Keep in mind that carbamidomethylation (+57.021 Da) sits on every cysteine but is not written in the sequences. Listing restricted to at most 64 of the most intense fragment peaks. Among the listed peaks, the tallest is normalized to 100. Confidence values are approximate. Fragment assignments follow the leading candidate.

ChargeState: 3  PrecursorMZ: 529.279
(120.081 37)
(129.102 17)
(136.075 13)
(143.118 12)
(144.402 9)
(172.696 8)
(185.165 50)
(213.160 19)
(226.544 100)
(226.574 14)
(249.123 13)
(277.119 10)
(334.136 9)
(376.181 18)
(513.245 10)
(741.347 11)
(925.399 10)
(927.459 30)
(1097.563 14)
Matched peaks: 120.08 Imm-F | 129.10 y1-H2O | 185.17 a2 | 213.16 b2 | 249.12 int FE-CO | 277.12 int FE | 376.18 y4 | 513.25 y5 | 741.35 y7 | 927.46 y9 | 1097.56 y11
Interpretation: LVFEGISVDLHGDGK
Estimated confidence: 0.90
Modified residues: none
Calculated monoisotopic mass: 1584.8148 Da
Matched intensity: 57%
Bond coverage: 6 of 14
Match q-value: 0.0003
Precursor neutral mass: 1584.815 Da
Residues whose order the peaks leave open: L1-V2, F3-E4, G5-I6, S7-V8, D9-L10, G12-K15

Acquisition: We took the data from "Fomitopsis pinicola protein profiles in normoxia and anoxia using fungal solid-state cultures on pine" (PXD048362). The biological material was derived from Fomitopsis pinicola. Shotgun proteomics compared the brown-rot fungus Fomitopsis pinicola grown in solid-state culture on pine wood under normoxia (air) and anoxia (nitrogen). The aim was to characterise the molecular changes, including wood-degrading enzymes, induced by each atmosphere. Enzymatic digestion was performed using trypsin. Spectrometer: Orbitrap Exploris 480.